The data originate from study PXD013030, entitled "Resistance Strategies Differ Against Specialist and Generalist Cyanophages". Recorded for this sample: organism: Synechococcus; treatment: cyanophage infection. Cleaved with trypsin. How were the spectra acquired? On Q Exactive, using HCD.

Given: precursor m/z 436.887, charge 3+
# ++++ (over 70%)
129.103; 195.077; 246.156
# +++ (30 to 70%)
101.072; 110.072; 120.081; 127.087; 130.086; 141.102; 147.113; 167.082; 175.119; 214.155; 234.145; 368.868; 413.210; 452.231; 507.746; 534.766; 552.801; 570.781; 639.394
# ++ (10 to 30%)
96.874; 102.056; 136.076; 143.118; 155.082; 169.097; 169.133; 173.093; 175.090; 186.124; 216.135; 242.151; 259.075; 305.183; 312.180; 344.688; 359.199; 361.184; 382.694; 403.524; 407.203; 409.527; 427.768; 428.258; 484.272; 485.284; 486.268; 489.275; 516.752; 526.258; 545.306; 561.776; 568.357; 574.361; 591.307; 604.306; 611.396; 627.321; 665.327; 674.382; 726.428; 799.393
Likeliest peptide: APATGFHSVEHR
Reliability: fairly high
PTMs: none
Elemental formula: C57H85N19O17
Matched intensity: 23%
Backbone bonds with an ion: 6 of 11
Precursor neutral mass: 1307.639 Da
Stretches of unproven order: A3-F6, S8-E10
What each peak is: [(102.056, "Imm-E"), (110.072, "Imm-H"), (120.081, "Imm-F"), (141.102, "a2+"), (169.097, "b2+"), (175.119, "y1+"), (312.180, "y2+"), (382.694, "y6++"), (413.210, "y11+++"), (526.258, "y9-H2O++"), (561.776, "y10-H2O++"), (570.781, "y10++"), (627.321, "y5+")]